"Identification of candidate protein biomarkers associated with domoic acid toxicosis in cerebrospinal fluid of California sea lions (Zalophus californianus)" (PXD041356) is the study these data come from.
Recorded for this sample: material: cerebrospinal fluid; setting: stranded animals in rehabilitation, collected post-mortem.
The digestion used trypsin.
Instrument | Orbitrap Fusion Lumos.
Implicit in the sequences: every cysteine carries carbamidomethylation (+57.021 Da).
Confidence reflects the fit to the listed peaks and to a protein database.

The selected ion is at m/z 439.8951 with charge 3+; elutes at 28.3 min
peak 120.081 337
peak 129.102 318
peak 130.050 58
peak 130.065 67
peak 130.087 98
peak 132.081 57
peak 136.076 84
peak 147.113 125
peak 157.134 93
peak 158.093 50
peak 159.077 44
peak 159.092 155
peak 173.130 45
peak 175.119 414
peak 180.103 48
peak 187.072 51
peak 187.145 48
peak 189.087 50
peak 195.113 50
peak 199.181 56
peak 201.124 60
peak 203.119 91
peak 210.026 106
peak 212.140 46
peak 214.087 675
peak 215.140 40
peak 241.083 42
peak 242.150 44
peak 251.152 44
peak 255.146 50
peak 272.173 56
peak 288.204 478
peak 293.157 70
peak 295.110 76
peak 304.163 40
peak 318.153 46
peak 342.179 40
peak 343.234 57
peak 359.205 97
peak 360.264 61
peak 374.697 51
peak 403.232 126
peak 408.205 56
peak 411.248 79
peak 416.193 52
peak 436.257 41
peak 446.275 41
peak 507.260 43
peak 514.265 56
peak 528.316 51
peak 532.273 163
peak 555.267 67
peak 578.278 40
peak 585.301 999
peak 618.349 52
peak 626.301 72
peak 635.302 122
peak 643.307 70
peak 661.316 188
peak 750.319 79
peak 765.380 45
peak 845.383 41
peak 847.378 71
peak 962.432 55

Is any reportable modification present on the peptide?
No.

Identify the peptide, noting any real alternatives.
{"KTIQGEEEDLR": "firm"}

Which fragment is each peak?
175.119 -> y1; 288.204 -> y2; 403.232 -> y3; 532.273 -> y4; 661.316 -> y5; 847.378 -> y7; 343.234 -> b3; 528.316 -> b5; 158.093 -> y1-NH3; 514.265 -> y4-H2O; 643.307 -> y5-H2O; 212.140 -> b2-H2O

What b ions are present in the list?
b3 and b5.

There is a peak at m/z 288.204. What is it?
The peak at m/z 288.204 is the ion y2, which here means the last 2 residues (LR), charge 1+.

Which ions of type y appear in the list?
y1, y2, y3, y4, y5 and y7.